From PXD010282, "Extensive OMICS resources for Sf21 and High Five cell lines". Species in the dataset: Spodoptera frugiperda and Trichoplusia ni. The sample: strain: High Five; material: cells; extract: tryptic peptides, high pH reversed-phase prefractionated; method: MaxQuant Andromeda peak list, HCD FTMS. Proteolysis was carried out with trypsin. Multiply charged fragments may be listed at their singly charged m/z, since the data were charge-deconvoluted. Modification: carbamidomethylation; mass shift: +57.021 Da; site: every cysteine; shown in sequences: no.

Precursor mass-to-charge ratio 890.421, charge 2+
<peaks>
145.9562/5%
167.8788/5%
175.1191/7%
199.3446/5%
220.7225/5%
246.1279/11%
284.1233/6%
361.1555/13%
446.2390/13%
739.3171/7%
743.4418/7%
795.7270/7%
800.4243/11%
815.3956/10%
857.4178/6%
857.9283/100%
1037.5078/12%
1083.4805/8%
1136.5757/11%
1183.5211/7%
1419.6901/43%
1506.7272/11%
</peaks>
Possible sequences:
1. CLSPGEVWYLEPSSR (probable, 90%)
Modifications: only the fixed ones | Theoretical neutral mass: 1778.8298 Da | Share of listed intensity explained: 41% | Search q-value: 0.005 | Organism: Trichoplusia ni | Neutral mass: 1778.827 Da | Order not shown by the fragments: C1-L2, P4-E6, W8-E11, P12-S14
Peak annotations:
175.1191 → y1
246.1279 → a2
284.1233 → int. PGE
361.1555 → b3
446.2390 → y4
1037.5078 → y8
1136.5757 → y9
1419.6901 → y12
1506.7272 → y13